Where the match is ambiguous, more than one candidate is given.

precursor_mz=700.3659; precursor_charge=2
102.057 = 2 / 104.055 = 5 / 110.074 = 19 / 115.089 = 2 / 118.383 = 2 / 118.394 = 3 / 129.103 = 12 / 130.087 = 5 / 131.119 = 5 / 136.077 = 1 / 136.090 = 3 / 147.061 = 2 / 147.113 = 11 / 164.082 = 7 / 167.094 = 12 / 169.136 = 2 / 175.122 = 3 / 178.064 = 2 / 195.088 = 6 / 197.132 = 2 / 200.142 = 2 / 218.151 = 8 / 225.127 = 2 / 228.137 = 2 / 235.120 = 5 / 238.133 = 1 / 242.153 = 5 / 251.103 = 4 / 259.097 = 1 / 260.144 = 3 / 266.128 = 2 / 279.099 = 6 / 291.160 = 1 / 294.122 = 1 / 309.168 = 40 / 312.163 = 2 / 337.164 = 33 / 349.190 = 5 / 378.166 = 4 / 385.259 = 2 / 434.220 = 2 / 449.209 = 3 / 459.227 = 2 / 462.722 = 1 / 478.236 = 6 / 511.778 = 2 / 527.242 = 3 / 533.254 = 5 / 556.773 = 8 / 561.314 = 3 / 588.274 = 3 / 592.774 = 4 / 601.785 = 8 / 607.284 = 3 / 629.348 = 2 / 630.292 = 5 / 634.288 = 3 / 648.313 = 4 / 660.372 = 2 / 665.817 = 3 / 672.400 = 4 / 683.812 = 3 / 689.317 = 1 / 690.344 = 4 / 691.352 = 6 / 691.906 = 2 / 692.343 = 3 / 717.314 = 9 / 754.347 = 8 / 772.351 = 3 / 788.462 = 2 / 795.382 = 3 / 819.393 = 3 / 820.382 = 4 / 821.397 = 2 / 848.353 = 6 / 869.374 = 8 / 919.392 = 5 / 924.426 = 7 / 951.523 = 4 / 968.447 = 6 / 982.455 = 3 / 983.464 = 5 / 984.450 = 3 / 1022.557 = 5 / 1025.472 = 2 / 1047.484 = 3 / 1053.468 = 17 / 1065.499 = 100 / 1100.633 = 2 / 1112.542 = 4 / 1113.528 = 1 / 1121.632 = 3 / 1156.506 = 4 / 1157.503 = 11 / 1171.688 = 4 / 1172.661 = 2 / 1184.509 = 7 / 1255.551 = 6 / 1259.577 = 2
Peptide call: DYVAYKEN[Deamidated]GVLK
Posterior probability: 0.50
Ions assigned: 147.113 y1 +K, 660.372 y6, 788.462 y7 +K, 951.523 y8 +Y, 1022.557 y9 +A, 511.778 y9^2+, 1121.632 y10 +V, 561.314 y10^2+, 279.099 b2 +DY, 378.166 b3 +V, 449.209 b4 +A, 984.450 b8, 129.103 y1-H2O, 130.087 y1-NH3, 251.103 a2, 691.352 precursor-H2O^2+, 102.057 imm E, 136.077 imm Y

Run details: The biological material was derived from Acididesulfobacillus acetoxydans. Digestion enzyme: trypsin. Measured on Orbitrap Exploris 480 (HCD).